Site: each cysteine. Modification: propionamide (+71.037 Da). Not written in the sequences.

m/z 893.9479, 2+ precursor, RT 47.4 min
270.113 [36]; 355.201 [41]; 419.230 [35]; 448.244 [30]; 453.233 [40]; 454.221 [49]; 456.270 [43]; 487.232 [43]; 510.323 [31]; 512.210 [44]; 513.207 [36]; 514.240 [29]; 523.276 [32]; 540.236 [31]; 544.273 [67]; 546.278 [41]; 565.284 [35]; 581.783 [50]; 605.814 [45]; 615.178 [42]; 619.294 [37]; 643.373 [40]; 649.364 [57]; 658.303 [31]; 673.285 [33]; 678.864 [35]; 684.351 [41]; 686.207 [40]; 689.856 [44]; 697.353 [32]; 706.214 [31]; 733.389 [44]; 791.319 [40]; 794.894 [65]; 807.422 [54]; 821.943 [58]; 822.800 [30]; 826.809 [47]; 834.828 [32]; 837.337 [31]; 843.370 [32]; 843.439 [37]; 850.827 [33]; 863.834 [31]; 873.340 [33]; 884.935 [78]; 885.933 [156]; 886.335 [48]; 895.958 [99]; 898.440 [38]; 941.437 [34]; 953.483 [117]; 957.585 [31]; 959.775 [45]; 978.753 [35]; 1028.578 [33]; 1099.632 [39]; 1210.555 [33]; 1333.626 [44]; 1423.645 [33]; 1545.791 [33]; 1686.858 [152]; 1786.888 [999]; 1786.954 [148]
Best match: TPGVVENHGYFLNPSR
Conf.: highly likely, 90%
Could also be: -
Elemental formula: C80H119N23O24
Precursor mass error: +0.8 ppm
Matched intensity: 37%
Bond coverage: 7 of 15
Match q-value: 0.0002
Protein match: Ubiquitin conjugation factor E4 A (UBE4A, Q14139)
Organism: Homo sapiens
Neutral mass: 1785.881 Da
Annotation: {"1786.888": "p", "953.483": "y(8)", "884.935": "p-H2O(2+)", "794.894": "y(14)(2+)", "733.389": "y(6)", "1333.626": "y(11)", "355.201": "b(4)", "843.439": "y(15)(2+)", "697.353": "b(7)", "658.303": "y(11)-H2O(2+)"}

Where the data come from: The sample derives from Homo sapiens. Experimental condition: material: cerebral cortex; clinical group: Alzheimer disease; extract: sarkosyl-insoluble fraction. The peptides result from digestion with trypsin. MS instrument: timsTOF Pro.